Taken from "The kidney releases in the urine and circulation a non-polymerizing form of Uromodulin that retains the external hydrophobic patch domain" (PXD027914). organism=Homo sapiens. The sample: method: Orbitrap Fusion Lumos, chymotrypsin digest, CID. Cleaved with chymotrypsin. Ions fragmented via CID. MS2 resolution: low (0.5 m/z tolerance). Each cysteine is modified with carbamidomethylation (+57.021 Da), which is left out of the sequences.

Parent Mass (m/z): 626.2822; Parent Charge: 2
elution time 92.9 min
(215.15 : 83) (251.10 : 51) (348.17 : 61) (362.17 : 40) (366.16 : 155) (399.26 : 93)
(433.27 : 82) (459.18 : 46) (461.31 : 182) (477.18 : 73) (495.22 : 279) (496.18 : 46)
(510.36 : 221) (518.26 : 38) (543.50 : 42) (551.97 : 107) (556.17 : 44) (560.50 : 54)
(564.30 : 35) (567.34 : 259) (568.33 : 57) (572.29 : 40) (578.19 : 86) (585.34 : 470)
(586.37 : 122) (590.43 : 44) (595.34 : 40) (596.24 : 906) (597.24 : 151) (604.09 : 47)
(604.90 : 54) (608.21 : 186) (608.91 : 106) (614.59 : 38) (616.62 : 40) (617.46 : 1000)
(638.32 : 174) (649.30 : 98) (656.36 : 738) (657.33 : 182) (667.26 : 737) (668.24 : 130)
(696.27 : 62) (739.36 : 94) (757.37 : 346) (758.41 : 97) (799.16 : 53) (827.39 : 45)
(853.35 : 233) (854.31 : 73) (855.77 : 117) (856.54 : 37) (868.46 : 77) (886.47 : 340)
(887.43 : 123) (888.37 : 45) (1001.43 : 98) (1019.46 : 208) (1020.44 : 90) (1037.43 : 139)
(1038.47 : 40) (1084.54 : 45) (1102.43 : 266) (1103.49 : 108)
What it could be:
#1 TLPSWATEDTM	almost certain
Molecular formula: C54H82N12O20S
Theoretical neutral mass: 1250.5489 Da
Intensity explained: 81%
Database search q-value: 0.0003
Source protein: Prostatic acid phosphatase (ACP3, P15309)
Taxon: Homo sapiens
Precursor neutral mass: 1250.550 Da
Specificity: one end was not made by the enzyme
Order not fixed by the main ion series: T1-L2, P3-S4
Fragment annotation: 251.10 y2, 366.16 y3, 495.22 y4, 596.24 y5, 667.26 y6, 853.35 y7, 1037.43 y9, 215.15 b2, 399.26 b4, 585.34 b5, 656.36 b6, 757.37 b7, 886.47 b8, 1001.43 b9, 1102.43 b10, 348.17 y3-H2O, 477.18 y4-H2O, 578.19 y5-H2O, 649.30 y6-H2O, 1019.46 y9-H2O, 567.34 b5-H2O, 638.32 b6-H2O, 739.36 b7-H2O, 868.46 b8-H2O, 1084.54 b10-H2O, 617.46 parent-H2O++, 496.18 y4 isotope, 586.37 b5 isotope, 597.24 y5 isotope, 657.33 b6 isotope, 668.24 y6 isotope, 758.41 b7 isotope, 854.31 y7 isotope, 887.43 b8 isotope, 1020.44 y9-H2O isotope, 1038.47 y9 isotope, 1103.49 b10 isotope